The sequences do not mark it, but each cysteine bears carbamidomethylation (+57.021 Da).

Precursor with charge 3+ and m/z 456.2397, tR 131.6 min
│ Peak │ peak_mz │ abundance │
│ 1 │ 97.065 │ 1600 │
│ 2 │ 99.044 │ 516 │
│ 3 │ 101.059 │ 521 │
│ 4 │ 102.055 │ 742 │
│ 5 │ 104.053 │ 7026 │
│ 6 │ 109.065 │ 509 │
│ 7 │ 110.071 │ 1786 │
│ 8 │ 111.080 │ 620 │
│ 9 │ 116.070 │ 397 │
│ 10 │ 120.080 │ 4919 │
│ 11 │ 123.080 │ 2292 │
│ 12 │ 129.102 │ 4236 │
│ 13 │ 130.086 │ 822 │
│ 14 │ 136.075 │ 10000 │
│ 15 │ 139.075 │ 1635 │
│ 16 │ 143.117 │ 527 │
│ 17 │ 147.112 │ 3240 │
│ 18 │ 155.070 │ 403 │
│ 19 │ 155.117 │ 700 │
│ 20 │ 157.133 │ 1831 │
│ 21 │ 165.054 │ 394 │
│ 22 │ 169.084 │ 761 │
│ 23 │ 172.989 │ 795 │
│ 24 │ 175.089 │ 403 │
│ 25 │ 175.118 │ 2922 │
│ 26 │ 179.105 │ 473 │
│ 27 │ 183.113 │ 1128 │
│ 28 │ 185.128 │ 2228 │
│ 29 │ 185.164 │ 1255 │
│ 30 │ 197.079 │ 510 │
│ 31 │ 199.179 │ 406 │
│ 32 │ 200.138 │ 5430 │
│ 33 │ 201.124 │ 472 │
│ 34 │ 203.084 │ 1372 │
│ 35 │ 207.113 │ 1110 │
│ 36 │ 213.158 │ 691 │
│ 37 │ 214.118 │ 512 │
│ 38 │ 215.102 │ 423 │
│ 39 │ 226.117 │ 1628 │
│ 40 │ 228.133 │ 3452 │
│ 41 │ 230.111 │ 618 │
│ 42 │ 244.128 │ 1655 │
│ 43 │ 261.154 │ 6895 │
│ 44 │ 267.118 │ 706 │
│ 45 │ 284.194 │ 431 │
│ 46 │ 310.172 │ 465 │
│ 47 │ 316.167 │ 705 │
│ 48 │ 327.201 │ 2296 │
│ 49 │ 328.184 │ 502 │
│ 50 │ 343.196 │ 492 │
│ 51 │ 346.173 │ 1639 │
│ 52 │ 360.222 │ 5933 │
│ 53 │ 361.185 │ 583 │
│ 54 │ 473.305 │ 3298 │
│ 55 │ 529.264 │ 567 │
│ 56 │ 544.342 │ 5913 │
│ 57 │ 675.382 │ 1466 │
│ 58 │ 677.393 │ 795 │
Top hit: NLVDSYMAIVNK, probability 99%
Mods: none; Elemental formula: C60H99N15O19S; Matched intensity: 70%; Bonds covered: 9 of 11; From protein: Dynamin-1 (Dnm1, P39053); Protein positions: 664-675; Taxon: Mus musculus; Precursor neutral mass: 1365.697 Da; Order not fixed by the main ion series: N1-L2, D4-S5
Fragment annotation:
m/z 136.075: imm(Y)
m/z 104.053: imm(M)
m/z 261.154: y2
m/z 360.222: y3
m/z 544.342: y5
m/z 200.138: a2
m/z 129.102: y1-H2O
m/z 228.133: b2
m/z 473.305: y4
m/z 147.112: y1
m/z 327.201: b3
m/z 185.128: int(AI)
m/z 157.133: int(AI-CO)
m/z 244.128: y2-NH3
m/z 675.382: y6
m/z 203.084: int(MA)
m/z 185.164: int(LV-CO)
m/z 130.086: y1-NH3
m/z 316.167: int(MAI)
m/z 213.158: int(LV)
m/z 529.264: b5
m/z 214.118: int(VN)
m/z 328.184: int(LVD)
m/z 343.196: y3-NH3
m/z 310.172: b3-NH3
m/z 284.194: int(AIV)
m/z 215.102: int(VD)
m/z 175.089: int(MA-CO)

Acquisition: The sample comes from Mus musculus. Recorded for this sample: treatment: proximity labeling with Lamp1 bait. The peptides result from digestion with trypsin. Fragment spectra were generated by HCD and measured on Q Exactive.